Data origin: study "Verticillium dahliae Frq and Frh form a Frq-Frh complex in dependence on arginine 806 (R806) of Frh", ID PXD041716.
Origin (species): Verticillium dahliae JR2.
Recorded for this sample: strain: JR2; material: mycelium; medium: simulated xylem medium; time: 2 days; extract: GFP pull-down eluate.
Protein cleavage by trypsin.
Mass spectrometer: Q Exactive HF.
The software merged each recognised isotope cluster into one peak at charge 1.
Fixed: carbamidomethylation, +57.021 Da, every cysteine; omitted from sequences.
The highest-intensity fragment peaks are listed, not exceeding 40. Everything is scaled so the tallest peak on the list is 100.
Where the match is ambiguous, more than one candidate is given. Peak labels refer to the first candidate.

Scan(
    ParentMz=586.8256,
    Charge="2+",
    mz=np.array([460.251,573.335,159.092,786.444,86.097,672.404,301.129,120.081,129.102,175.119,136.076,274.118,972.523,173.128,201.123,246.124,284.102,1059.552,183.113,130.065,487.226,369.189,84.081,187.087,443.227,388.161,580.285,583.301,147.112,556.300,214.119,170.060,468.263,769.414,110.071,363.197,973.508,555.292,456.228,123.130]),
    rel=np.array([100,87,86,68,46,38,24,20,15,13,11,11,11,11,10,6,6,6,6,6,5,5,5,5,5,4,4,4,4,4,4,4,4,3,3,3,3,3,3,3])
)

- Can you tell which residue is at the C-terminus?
  Arginine, R.

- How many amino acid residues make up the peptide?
  It has 10 residues.

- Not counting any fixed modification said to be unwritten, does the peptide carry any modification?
  No.

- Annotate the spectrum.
  460.251 (y4), 573.335 (y5), 159.092 (immonium W), 786.444 (y7), 86.097 (immonium L/I), 672.404 (y6), 301.129 (int(WN)), 175.119 (y1), 274.118 (int(SW)), 972.523 (y8), 173.128 (a2), 201.123 (b2), 246.124 (int(SW-CO)), 1059.552 (y9), 183.113 (b2-H2O), 487.226 (int(SWNV)), 369.189 (b3-H2O), 443.227 (y4-NH3), 388.161 (int(SWN)), 214.119 (int(NV)), 769.414 (y7-NH3), 363.197 (y3)

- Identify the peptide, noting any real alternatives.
  LSWNVLPSTR - 99%

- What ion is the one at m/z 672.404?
  m/z 672.404: y6, the last 6 residues (VLPSTR), charge 1+.

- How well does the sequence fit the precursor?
  The theoretical value, m/z 586.8248, yields a relative error of +1.4 ppm.